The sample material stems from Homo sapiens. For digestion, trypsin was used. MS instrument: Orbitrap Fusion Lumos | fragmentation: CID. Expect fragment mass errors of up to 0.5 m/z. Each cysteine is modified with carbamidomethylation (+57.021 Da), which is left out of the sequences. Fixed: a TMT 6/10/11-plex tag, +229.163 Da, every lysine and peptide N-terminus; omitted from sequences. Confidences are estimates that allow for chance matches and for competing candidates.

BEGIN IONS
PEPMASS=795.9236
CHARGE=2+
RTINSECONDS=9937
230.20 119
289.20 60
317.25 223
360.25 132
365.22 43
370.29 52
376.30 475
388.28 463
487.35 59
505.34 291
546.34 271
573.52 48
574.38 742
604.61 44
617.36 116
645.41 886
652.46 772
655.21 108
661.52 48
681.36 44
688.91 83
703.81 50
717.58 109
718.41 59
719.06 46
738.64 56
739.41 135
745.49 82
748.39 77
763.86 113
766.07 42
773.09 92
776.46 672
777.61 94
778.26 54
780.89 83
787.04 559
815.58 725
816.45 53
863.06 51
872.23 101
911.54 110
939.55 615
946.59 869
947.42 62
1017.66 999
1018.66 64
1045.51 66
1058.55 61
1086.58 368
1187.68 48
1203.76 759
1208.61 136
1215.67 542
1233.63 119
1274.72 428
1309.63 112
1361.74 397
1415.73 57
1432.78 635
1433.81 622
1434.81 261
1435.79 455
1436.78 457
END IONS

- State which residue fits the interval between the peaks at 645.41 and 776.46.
  The gap equals 131.05 and corresponds to methionine (M), which has a residue mass of 131.04.

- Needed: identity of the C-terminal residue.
  Lysine, written K.

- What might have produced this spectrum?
  SAWAMYFEK, secure

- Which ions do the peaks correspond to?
  289.20 is a_1, 317.25 is b_1, 360.25 is a_2, 370.29 is b_2-H2O, 376.30 is y_1, 388.28 is b_2, 487.35 is y_2-H2O, 505.34 is y_2, 546.34 is a_3, 574.38 is b_3, 645.41 is b_4, 652.46 is y_3, 748.39 is a_5, 776.46 is b_5, 777.61 is b_5 M+1, 787.04 is p-H2O(2+), 815.58 is y_4, 816.45 is y_4 M+1, 911.54 is a_6, 939.55 is b_6, 946.59 is y_5, 947.42 is y_5 M+1, 1017.66 is y_6, 1018.66 is y_6 M+1, 1058.55 is a_7, 1086.58 is b_7, 1187.68 is a_8, 1203.76 is y_7, 1215.67 is b_8, 1274.72 is y_8

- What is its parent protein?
  Large subunit GTPase 1 homolog (LSG1, Q9H089), residues 223 to 231.

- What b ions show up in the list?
  b1, b2, b3, b4, b5, b6, b7 and b8.

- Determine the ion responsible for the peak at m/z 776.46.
  The identity of the m/z 776.46 peak is b_5: the first 5 residues (SAWAM), charge 1+.

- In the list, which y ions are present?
  y1, y2, y3, y4, y5, y6, y7 and y8.